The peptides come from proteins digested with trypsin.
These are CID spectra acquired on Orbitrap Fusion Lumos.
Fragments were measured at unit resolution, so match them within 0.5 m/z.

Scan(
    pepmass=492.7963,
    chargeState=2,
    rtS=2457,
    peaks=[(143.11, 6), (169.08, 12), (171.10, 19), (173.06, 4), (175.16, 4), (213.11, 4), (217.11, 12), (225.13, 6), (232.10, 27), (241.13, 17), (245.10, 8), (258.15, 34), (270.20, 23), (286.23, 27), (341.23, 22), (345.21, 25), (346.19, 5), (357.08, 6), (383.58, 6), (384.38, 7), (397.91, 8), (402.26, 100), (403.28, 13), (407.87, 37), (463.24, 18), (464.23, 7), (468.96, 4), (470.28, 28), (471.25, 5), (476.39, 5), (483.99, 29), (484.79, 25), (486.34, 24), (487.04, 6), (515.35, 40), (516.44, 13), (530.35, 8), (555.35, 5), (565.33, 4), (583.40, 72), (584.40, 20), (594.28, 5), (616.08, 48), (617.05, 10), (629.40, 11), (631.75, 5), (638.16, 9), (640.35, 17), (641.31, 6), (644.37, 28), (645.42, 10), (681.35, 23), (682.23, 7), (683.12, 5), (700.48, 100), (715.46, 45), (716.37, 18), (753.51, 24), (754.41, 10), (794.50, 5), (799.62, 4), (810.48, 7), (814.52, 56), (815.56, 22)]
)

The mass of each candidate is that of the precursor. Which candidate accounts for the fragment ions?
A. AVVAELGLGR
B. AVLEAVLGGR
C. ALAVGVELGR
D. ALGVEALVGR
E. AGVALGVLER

Candidate A.

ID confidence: near certain
Explained peaks: y1 +R 175.16, y2 +G 232.10, y3 +L 345.21, y4 +G 402.26, y5 +L 515.35, y5^2 258.15, y6 +E 644.37, y7 +A 715.46, y8 +V 814.52, y8^2 407.87, b2 +AV 171.10, b3 +V 270.20, b4 +A 341.23, b5 +E 470.28, b6 +L 583.40, b7 +G 640.35, b8 +L 753.51, b9 +G 810.48, b6-H2O 565.33, a2 143.11, a6 555.35, parent-H2O^2 483.99, y4 M+1 403.28, b5 M+1 471.25, y5 M+1 516.44, b6 M+1 584.40, b7 M+1 641.31, y6 M+1 645.42, y7 M+1 716.37, b8 M+1 754.41, y8 M+1 815.56